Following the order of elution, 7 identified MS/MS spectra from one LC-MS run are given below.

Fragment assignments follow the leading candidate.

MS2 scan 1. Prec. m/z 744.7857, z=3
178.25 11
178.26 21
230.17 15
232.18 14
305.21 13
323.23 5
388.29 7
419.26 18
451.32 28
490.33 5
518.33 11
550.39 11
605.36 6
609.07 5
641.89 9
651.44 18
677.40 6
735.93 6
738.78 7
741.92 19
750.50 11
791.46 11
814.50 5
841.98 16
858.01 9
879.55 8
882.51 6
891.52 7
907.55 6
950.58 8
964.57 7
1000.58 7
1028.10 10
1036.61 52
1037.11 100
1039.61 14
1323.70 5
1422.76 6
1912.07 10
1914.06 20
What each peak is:
m/z 451.32: y1
m/z 550.39: y2
m/z 651.44: y3
m/z 750.50: y4
m/z 879.55: y5
m/z 950.58: y6
m/z 814.50: y10^2+
m/z 858.01: y11^2+
m/z 907.55: y12^2+
m/z 419.26: b1
m/z 518.33: b2
m/z 605.36: b3
m/z 641.89: b7^2+
m/z 677.40: b8^2+
m/z 741.92: b9^2+
m/z 791.46: b10^2+
m/z 841.98: b11^2+
m/z 891.52: b12^2+
m/z 882.51: b12-H2O^2+
m/z 490.33: a2
m/z 738.78: prec-H2O^3+
m/z 305.21: cleaved tag
Putative peptide: (tmtpro)-NVSGSTK(tmtpro)AEVTVK(tmtpro) [99%]
Formula: C79[13C]21H173N19[15N]6O30 | Source protein: Titin (Ttn, A2ASS6)

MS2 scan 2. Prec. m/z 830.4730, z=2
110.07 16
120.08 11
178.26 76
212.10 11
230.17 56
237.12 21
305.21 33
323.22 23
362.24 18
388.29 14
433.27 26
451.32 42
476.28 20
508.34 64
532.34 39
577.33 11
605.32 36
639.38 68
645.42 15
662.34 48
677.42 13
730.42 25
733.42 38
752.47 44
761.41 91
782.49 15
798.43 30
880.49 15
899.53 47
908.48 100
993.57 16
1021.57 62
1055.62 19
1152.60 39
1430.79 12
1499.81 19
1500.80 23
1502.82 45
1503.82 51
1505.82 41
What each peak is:
m/z 451.32: y1
m/z 508.34: y2
m/z 639.38: y3
m/z 752.47: y4
m/z 899.53: y5
m/z 1055.62: y7
m/z 362.24: b1
m/z 476.28: b2
m/z 605.32: b3
m/z 662.34: b4
m/z 761.41: b5
m/z 908.48: b6
m/z 1021.57: b7
m/z 1152.60: b8
m/z 577.33: a3
m/z 733.42: a5
m/z 880.49: a6
m/z 993.57: a7
m/z 120.08: imm(F)
m/z 305.21: cleaved tag
Putative peptide: (tmtpro)-GNEGVFIMGK(tmtpro) [99%]
Formula: C62[13C]14H124N14[15N]4O20S

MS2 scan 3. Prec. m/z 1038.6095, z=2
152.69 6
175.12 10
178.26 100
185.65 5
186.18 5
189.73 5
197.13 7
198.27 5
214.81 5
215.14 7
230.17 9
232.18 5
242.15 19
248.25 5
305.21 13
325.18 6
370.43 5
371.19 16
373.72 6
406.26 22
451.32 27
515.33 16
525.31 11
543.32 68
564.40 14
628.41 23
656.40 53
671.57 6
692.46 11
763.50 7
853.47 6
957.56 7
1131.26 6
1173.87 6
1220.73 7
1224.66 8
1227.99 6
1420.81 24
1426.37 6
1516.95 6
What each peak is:
m/z 451.32: y1
m/z 564.40: y2
m/z 692.46: y4
m/z 763.50: y5
m/z 1420.81: y11
m/z 406.26: b1
m/z 543.32: b2
m/z 656.40: b3
m/z 525.31: b2-H2O
m/z 515.33: a2
m/z 628.41: a3
m/z 242.15: internal-GAL
m/z 305.21: cleaved tag
Putative peptide: (tmtpro)-THLPGFVEQAGALK(tmtpro) [99%]
Formula: C83[13C]14H156N20[15N]4O25 | Source protein: Peroxiredoxin-5, mitochondrial (Prdx5, P99029)

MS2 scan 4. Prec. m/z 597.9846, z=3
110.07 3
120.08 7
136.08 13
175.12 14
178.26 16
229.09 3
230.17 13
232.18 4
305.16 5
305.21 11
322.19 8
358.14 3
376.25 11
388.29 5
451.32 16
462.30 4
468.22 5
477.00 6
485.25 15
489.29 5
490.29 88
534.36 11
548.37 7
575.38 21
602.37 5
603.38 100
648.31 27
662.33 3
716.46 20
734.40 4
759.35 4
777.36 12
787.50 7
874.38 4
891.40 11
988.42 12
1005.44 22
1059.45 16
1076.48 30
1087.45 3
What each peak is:
m/z 175.12: y1
m/z 322.19: y2
m/z 485.25: y3
m/z 648.31: y4
m/z 777.36: y5
m/z 891.40: y6
m/z 1005.44: y7
m/z 1076.48: y8
m/z 376.25: b1
m/z 490.29: b2
m/z 603.38: b3
m/z 716.46: b4
m/z 787.50: b5
m/z 305.16: y2-NH3
m/z 468.22: y3-NH3
m/z 759.35: y5-H2O
m/z 874.38: y6-NH3
m/z 988.42: y7-NH3
m/z 1059.45: y8-NH3
m/z 462.30: a2
m/z 575.38: a3
m/z 229.09: internal-NN
m/z 358.14: internal-NNE
m/z 120.08: imm(F)
m/z 136.08: imm(Y)
m/z 305.21: cleaved tag
Putative peptide: (tmtpro)-ANLLANNEYYFR [99%]
Formula: C76[13C]7H123N19[15N]2O23 | Source protein: Titin (Ttn, A2ASS6)

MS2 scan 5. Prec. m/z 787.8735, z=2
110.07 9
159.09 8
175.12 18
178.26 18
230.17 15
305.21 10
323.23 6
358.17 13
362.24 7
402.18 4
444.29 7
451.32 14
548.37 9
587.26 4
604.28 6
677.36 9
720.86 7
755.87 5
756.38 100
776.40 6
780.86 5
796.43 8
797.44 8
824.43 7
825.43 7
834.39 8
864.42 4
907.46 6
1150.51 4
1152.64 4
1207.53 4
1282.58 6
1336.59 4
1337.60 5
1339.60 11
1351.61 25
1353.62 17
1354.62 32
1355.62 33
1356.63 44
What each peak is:
m/z 175.12: y1
m/z 604.28: y4
m/z 362.24: b1
m/z 677.36: b3
m/z 824.43: b4
m/z 587.26: y4-NH3
m/z 834.39: y6-CH4SO
m/z 907.46: b5-CH4SO
m/z 796.43: a4
m/z 755.87: prec-CH4SO^2+
m/z 159.09: imm(W)
m/z 305.21: cleaved tag
m/z 797.44: a4 iso1
Putative peptide: (tmtpro)-GWEFM(ox)WNER [90%]
Formula: C66[13C]7H100N16[15N]2O19S

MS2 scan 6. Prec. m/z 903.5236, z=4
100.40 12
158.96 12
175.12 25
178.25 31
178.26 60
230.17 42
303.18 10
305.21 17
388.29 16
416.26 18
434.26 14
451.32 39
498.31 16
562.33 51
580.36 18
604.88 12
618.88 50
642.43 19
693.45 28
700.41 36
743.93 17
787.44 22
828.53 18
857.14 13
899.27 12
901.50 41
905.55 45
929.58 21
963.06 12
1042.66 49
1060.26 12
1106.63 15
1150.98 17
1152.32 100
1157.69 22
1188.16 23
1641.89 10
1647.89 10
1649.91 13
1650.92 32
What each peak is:
m/z 175.12: y1
m/z 303.18: y2
m/z 416.26: y3
m/z 642.43: y5
m/z 828.53: y7
m/z 929.58: y8
m/z 1042.66: y9
m/z 1157.69: y10
m/z 905.55: y13^2+
m/z 963.06: y14^2+
m/z 1106.63: y17^2+
m/z 1188.16: y18^2+
m/z 434.26: b1
m/z 498.31: b3^2+
m/z 562.33: b4^2+
m/z 618.88: b5^2+
m/z 700.41: b6^2+
m/z 743.93: b7^2+
m/z 787.44: b8^2+
m/z 901.50: b10^2+
m/z 857.14: b14^3+
m/z 899.27: prec-NH3^4+
m/z 305.21: cleaved tag
Putative peptide: (tmtpro)-EK(tmtpro)EQIYSSLDYGK(tmtpro)DLTSVLILQR [99%]
Formula: C144[13C]21H271N33[15N]6O49 | Source protein: Spectrin beta chain, erythrocytic (Sptb, P15508)

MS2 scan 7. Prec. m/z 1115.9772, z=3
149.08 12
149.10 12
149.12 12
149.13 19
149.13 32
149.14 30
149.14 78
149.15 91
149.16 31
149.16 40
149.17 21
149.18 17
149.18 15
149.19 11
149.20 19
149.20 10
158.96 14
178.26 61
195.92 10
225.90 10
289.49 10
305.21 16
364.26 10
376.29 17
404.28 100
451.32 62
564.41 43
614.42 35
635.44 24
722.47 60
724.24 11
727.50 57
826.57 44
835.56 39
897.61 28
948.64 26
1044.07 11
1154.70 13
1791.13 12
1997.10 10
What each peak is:
m/z 451.32: y1
m/z 564.41: y2
m/z 635.44: y3
m/z 722.47: y4
m/z 835.56: y5
m/z 948.64: y6
m/z 404.28: b1
m/z 614.42: b3
m/z 727.50: b4
m/z 826.57: b5
m/z 897.61: b6
m/z 376.29: a1
m/z 305.21: cleaved tag
Putative peptide: (tmtpro)-VPILVAQEGDSLQQLNDSSVIISALK(tmtpro) [90%]
Formula: C136[13C]14H255N33[15N]4O47 | Source protein: Prostaglandin E synthase 2 (Ptges2, Q8BWM0)

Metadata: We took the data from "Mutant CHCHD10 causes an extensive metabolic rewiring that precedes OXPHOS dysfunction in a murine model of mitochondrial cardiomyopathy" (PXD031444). Sample species: Mus musculus. Sample details: material: heart. For digestion, trypsin was used. Instrument = Orbitrap Fusion Lumos; fragmentation = HCD.